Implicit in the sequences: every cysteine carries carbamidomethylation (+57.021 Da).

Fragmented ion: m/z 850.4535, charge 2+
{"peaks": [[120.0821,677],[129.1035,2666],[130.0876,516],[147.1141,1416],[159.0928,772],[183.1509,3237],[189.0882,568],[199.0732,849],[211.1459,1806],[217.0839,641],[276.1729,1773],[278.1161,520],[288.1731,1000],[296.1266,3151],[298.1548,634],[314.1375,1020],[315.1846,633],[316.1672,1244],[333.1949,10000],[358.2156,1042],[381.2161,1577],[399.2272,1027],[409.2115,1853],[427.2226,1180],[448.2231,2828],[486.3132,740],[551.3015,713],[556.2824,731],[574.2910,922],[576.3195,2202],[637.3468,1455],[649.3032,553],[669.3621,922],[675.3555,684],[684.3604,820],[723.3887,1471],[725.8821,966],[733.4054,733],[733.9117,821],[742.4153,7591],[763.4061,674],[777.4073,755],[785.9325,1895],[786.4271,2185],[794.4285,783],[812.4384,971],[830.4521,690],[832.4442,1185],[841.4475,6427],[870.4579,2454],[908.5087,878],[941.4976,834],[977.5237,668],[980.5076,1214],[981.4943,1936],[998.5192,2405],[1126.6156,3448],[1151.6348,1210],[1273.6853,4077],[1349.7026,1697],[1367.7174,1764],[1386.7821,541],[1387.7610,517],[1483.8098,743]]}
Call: ESPIFKQFFKDWK (confident)
Modified residues: none; Monoisotopic mass: 1698.8770 Da; Precursor mass error: +9.1 ppm; Explained intensity: 87%; Protein's organism: Homo sapiens; Residues whose order the peaks leave open: none
Fragment annotation: y(2) 333.19, y(11)²⁺ 742.42, precursor-H2O²⁺ 841.45, y(9) 1273.69, y(8) 1126.62, internal-PI-CO 183.15, b(3)-H2O 296.13, y(3) 448.22, y(1)-H2O 129.10, y(6) 870.46, y(7) 998.52, y(4) 576.32, y(12)²⁺ iso1 786.43, y(7)-NH3 981.49, y(12)²⁺ 785.93, b(4)-H2O 409.21, internal-PI 211.15, internal-FK 276.17, b(11) 1367.72, b(11)-H2O 1349.70, y(5) 723.39, y(9)²⁺ 637.35, y(1) 147.11, y(2)-NH3 316.17, y(7)-H2O 980.51, b(4) 427.22, internal-PIF 358.22, a(4) 399.23, b(3) 314.14, b(7)-H2O 812.44, b(5) 574.29, b(2)-H2O 199.07, y(11)-H2O²⁺ iso1 733.91, b(11)²⁺ 684.36, immonium W 159.09, b(12)²⁺ 777.41, internal-PIFK 486.31, y(11)-H2O²⁺ 733.41, b(5)-H2O 556.28, internal-FKQF 551.30, b(7) 830.45, b(11)-H2O²⁺ 675.36, immonium F 120.08, b(8) 977.52, b(2) 217.08, y(2)-H2O 315.18, a(2) 189.09, y(10) 1386.78, y(1)-NH3 130.09

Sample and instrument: Sample from Homo sapiens. Tandem mass spectra were obtained by HCD.